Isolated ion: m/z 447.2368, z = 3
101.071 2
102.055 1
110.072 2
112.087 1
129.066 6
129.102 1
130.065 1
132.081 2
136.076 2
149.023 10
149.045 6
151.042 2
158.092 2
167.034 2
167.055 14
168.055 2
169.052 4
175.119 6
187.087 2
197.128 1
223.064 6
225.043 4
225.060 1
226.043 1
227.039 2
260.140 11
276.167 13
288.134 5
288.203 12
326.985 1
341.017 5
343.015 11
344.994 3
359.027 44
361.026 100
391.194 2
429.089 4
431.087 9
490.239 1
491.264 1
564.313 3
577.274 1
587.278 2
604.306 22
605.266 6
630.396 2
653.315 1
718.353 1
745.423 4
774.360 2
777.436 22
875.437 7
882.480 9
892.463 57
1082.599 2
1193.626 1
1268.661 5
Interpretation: AGESLHDTQLIR, probability 90%
Mods: none
Molecular formula: C56H94N18O20
Theoretical neutral mass: 1338.6892 Da
Mass error: -0.5 ppm
Explained intensity: 12%
Bonds covered: 8 of 11
Source protein: Thermosome subunit (ths, A0A2K5ANY4)
Fragment assignments:
101.07  a2
102.06  immonium E
110.07  immonium H
112.09  immonium R-17
129.07  b2
158.09  y1-17
175.12  y1
288.20  y2
577.27  b6-18
630.40  y5
745.42  y6
882.48  y7
1082.60  y9
1193.63  y10-18
1268.66  y11

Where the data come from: This sample is of Candidatus Nitrosocaldus cavascurensis origin. Recorded for this sample: material: cell membrane fraction; medium: freshwater medium with 1 mM ammonium chloride and 1 mM pyruvate; setting: bioreactor batch culture at 68 °C, pH 7.0; extract: n-dodecyl-beta-D-maltoside solubilized membrane proteins, blue-native PAGE gel bands. Protease for the digest: trypsin. Spectra from Q Exactive HF. Fragments with a clear isotope pattern were recalculated as singly charged ions.